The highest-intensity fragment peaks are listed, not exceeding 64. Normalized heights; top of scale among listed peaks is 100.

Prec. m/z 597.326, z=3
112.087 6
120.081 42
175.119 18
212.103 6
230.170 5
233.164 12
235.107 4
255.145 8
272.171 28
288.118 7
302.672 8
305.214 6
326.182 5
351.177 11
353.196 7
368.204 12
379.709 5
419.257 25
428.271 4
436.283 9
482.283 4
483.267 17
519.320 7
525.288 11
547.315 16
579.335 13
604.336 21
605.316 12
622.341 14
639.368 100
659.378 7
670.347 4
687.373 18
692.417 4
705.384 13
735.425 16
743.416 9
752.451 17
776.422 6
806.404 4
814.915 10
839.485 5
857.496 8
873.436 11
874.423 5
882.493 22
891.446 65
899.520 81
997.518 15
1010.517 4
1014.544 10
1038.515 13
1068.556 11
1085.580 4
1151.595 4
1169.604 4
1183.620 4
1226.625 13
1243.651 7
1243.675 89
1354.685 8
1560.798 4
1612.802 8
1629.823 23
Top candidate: [TMTpro]-NQGTADFLPNRPR
Match confidence: 99%
Mods: a TMTpro tag on the N-terminus
Chemical formula: C71[13C]7H125N23[15N]2O23
Backbone bonds with an ion: 11 of 12
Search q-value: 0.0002
Peaks accounted for:
* 112.087 = immonium R-NH3
* 120.081 = immonium F
* 175.119 = y1
* 212.103 = internal PN
* 255.145 = y2-NH3
* 272.171 = y2
* 288.118 = internal TAD
* 305.214 = cleaved tag
* 368.204 = internal PNR
* 419.257 = b1
* 428.271 = y3
* 519.320 = a2
* 525.288 = y4-NH3
* 547.315 = b2
* 604.336 = b3
* 639.368 = y5
* 687.373 = b4-H2O
* 705.384 = b4
* 735.425 = y6-NH3
* 752.451 = y6
* 776.422 = b5
* 873.436 = b6-H2O
* 874.423 = b6-NH3
* 882.493 = y7-NH3
* 891.446 = b6
* 899.520 = y7
* 997.518 = y8-NH3
* 1010.517 = a7
* 1014.544 = y8
* 1038.515 = b7
* 1068.556 = y9-NH3
* 1085.580 = y9
* 1151.595 = b8
* 1169.604 = y10-NH3
* 1226.625 = y11-NH3
* 1243.651 = y11
* 1354.685 = y12-NH3

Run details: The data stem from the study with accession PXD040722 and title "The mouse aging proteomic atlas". Sample organism: Mus musculus. Conditions of this sample: strain: C57BL/6J; genotype: wild type; mixed in run: ages 6, 15, 24 and 30 months. The protease here was trypsin. Source instrument: Orbitrap Fusion Lumos.